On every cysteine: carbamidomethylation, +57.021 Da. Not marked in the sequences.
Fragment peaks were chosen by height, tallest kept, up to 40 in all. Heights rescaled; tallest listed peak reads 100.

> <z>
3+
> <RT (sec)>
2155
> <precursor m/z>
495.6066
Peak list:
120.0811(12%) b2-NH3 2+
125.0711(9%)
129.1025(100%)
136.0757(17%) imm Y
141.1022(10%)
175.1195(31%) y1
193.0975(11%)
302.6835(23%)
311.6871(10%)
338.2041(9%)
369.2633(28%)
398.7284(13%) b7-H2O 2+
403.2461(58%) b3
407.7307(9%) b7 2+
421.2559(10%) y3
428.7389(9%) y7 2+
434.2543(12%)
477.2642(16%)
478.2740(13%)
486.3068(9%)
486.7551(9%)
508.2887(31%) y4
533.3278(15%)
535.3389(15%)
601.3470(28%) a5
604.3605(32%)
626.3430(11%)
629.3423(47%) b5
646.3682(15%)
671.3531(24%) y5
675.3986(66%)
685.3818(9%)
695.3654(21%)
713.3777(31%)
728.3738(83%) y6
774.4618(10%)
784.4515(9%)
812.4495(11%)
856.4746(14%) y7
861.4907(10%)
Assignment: RVFPEKGYSFVR
ID confidence: 0.99
Mods: none
Mass error: +3.0 ppm
Share of listed intensity explained: 43%
Bonds covered: 7 of 11
Protein: Nucleolysin TIAR (TIAL1, Q01085)
Protein positions: 235-246
Observed mass: 1483.798 Da
Stretches of unproven order: R1-F3, P4-E5, F10-V11

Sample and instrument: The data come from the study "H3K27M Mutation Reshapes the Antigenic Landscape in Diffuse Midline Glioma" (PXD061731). The sample material stems from Homo sapiens. The study asks how the H3K27M histone mutation shapes HLA class I peptide presentation in paediatric diffuse midline glioma. Patient-derived H3K27M-mutant cell lines and isogenic lines with the mutant allele knocked out were profiled by immunopeptidomics, basal and after IFN-gamma stimulation. This subset holds the untreated BT245 parental and knockout samples, each as two acetonitrile fraction pools. Experimental condition: strain: BT245; material: cells; genotype: H3K27M mutant (parental); health: diffuse midline glioma, H3K27-altered; treatment: untreated; medium: tumour stem medium; extract: HLA class I immunoprecipitation (W6/32). Keep in mind that nobody digested this sample with a protease before measuring it. Which instrument and fragmentation? Orbitrap Exploris 480 and HCD.